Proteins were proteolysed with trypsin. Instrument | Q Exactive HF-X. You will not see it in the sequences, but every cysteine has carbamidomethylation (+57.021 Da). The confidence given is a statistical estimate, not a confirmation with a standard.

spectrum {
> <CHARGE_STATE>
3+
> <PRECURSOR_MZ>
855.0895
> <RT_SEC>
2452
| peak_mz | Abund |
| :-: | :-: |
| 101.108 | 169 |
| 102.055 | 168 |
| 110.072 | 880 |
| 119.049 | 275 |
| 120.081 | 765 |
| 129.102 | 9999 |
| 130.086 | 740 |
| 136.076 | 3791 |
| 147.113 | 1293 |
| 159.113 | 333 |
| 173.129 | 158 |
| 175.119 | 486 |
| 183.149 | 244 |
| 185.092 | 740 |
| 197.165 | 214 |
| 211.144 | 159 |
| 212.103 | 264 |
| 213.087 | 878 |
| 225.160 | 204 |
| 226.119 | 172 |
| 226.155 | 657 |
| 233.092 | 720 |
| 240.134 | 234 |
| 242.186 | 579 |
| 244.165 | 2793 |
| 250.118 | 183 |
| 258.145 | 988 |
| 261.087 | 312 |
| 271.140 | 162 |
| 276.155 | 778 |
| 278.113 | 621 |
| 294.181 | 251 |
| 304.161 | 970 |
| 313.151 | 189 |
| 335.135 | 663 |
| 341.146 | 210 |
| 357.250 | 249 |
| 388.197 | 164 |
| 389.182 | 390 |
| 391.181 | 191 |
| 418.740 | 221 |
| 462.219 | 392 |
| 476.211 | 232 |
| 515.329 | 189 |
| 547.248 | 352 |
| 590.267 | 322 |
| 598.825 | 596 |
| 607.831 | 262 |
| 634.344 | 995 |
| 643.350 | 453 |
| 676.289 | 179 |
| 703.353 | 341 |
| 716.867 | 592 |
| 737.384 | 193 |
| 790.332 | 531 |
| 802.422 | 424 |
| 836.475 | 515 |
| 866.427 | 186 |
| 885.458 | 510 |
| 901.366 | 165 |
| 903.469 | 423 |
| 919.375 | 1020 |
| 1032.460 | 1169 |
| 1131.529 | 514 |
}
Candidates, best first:
1. SLDHHIVTPLTAM[Oxidation]VIENEAGDER - 99%
Modified residues: oxidation on M13; Chemical formula: C108H175N31O39S; Calculated monoisotopic mass: 2562.2384 Da; Precursor mass error: +3.2 ppm; Intensity explained: 27%; Backbone bonds with an ion: 15 of 22; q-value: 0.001; Neutral mass: 2562.247 Da; Residues whose order the peaks leave open: S1-H5, P9-T11, G20-D21
Annotated peaks: 102.055 is imm. E, 110.072 is imm. H, 173.129 is a2, 175.119 is y1, 304.161 is y2, 476.211 is y4, 547.248 is y5, 590.267 is b5, 598.825 is b11-H2O²⁺, 607.831 is b11²⁺, 634.344 is b12-H2O²⁺, 643.350 is b12²⁺, 676.289 is y6, 703.353 is b6, 716.867 is b13²⁺, 790.332 is y7, 802.422 is b7, 885.458 is b8-H2O, 901.366 is y8-H2O, 903.469 is b8, 919.375 is y8, 1032.460 is y9, 1131.529 is y10